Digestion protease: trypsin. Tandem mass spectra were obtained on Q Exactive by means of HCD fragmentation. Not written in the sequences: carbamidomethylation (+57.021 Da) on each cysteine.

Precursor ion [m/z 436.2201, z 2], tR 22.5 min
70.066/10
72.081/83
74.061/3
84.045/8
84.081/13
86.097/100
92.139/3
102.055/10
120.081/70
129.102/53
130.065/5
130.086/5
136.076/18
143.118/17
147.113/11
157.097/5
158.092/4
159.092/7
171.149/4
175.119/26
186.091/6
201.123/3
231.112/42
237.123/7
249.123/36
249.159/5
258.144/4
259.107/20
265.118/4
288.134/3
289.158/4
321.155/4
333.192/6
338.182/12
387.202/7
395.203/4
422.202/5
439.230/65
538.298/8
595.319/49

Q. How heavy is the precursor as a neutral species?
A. From (m/z − 1.00728) × 2 we get 870.426 Da.

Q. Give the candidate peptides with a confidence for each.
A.
#1 EFGVTYR: 0.99

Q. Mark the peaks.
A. 72.081 imm. V, 120.081 imm. F, 439.230 y3, 129.102 internal-GV-CO, 595.319 y5, 249.123 a2, 175.119 y1, 259.107 b2-H2O, 136.076 imm. Y, 338.182 y2, 102.055 a1, 538.298 y4, 84.045 imm. E-H2O, 237.123 internal-TY-CO, 422.202 y3-NH3, 157.097 internal-GV, 158.092 y1-NH3, 265.118 internal-TY, 289.158 y5-H2O 2+, 258.144 internal-GVT, 321.155 y2-NH3, 201.123 internal-VT, 74.061 imm. T

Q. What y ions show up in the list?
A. y1, y2, y3, y4 and y5.